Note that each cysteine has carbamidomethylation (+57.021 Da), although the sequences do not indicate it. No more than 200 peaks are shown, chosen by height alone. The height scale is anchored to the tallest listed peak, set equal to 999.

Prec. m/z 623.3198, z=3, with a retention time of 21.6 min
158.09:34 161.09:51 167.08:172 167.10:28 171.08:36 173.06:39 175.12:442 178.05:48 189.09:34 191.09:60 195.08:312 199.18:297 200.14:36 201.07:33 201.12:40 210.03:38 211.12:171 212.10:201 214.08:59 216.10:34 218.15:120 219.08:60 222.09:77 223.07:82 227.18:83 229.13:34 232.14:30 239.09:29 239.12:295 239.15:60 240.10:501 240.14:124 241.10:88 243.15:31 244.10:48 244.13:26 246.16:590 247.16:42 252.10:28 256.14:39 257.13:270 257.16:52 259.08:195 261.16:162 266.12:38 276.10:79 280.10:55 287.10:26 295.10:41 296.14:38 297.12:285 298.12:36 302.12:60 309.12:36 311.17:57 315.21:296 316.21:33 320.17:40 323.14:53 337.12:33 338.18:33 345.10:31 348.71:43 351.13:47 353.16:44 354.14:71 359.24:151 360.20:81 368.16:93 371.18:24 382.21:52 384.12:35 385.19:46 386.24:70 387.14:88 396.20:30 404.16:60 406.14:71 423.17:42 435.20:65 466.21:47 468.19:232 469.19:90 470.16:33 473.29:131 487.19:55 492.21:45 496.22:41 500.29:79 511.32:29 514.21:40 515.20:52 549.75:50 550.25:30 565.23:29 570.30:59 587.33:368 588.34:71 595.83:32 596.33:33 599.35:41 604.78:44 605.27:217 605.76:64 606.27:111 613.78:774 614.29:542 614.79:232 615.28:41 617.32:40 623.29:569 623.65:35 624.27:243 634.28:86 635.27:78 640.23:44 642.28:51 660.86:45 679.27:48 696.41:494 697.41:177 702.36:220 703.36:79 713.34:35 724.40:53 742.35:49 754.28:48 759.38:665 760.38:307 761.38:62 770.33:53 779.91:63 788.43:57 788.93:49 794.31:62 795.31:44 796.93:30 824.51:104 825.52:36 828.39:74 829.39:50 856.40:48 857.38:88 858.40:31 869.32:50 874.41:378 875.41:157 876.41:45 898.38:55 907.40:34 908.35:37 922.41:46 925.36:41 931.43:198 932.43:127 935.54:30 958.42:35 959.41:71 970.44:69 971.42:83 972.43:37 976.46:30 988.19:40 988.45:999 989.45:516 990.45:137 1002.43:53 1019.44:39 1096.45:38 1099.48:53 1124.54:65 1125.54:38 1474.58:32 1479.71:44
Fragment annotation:
218.15: y2+
315.21: y3+
386.24: y4+
500.29: y5+
599.35: y6+
696.41: y7+
348.71: y7++
824.51: y8+
796.93: y14++
276.10: b2+
404.16: b3+
200.14: y2-H2O+
201.12: y2-NH3+
935.54: y9-NH3+
596.33: y11-NH3++
724.40: y13-NH3++
788.43: y14-NH3++
212.10: b2-CH4SO+
259.08: b2-NH3+
387.14: b3-NH3+
514.21: b4-H2O+
515.20: b4-NH3+
642.28: b5-H2O+
770.33: b6-H2O+
898.38: b7-H2O+
617.32: parent-H2O+++
316.21: y3+ isotope
697.41: y7+ isotope
788.93: y14-NH3++ isotope
Putative peptide: QM(+15.99)QQQQQQKPVNAPAK
Confidence: fairly high, 90%
Modifications: oxidation on M2; Molecular formula: C77H130N26O26S; Theoretical neutral mass: 1866.9370 Da; Mass error: +0.3 ppm; Intensity explained: 14%; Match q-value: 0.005

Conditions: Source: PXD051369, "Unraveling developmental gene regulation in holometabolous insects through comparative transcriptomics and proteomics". Organism of origin: Bombyx mori. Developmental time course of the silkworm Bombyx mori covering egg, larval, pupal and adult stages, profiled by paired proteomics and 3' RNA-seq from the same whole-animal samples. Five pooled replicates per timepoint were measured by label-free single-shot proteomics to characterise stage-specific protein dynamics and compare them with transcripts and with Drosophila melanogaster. Experimental condition: material: whole animal; time: egg, freshly laid (white); stage: egg. The peptides come from proteins digested with trypsin. Measured on Orbitrap Exploris 480 (HCD).